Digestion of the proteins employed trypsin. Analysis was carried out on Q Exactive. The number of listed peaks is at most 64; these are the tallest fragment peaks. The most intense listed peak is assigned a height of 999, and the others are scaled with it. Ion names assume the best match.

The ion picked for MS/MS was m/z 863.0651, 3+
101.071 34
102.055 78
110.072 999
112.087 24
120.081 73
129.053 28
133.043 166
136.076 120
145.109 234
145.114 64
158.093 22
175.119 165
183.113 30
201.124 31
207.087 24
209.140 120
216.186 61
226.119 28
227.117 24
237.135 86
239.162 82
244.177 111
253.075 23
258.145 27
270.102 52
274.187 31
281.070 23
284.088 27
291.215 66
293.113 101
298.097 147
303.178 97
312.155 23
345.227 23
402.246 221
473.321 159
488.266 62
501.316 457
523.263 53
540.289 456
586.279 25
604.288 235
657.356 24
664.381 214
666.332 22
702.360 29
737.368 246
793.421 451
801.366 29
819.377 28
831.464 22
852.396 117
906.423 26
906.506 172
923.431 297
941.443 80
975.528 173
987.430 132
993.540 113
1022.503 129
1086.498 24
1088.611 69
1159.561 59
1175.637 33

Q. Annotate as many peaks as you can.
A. 175.12 = y1, 303.18 = y2, 604.29 = y5, 244.18 = b1, 345.23 = b2, 402.25 = b3, 501.32 = b4, 664.38 = b5, 793.42 = b6, 906.51 = b7, 993.54 = b8, 702.36 = b11²⁺, 158.09 = y1-NH3, 540.29 = y5-CH4SO, 801.37 = y8-H3PO4, 987.43 = y10-H3PO4, 1086.50 = y11-H3PO4, 975.53 = b8-H2O, 1088.61 = b9-H2O, 216.19 = a1, 473.32 = a4, 183.11 = internal-LS-H2O, 201.12 = internal-LS, 209.14 = internal-HV-CO, 237.14 = internal-HV, 258.15 = internal-TGV, 270.10 = internal-C(cam)H-CO, 293.11 = internal-YE, 298.10 = internal-C(cam)H, 101.07 = imm Q, 102.06 = imm E, 110.07 = imm H, 112.09 = imm R-NH3, 133.04 = imm C(cam), 136.08 = imm Y, 145.11 = tag ion

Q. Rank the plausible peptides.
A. (itraq4)-VTGVYELSLC(cam)HVADAGS(ph)PGM(ox)QR (99%)

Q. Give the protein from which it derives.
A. Kinesin-like protein KIF1A (Kif1a, P33173), residues 1326 to 1347.

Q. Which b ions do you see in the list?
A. b1, b2, b3, b4, b5, b6, b7, b8 and b11.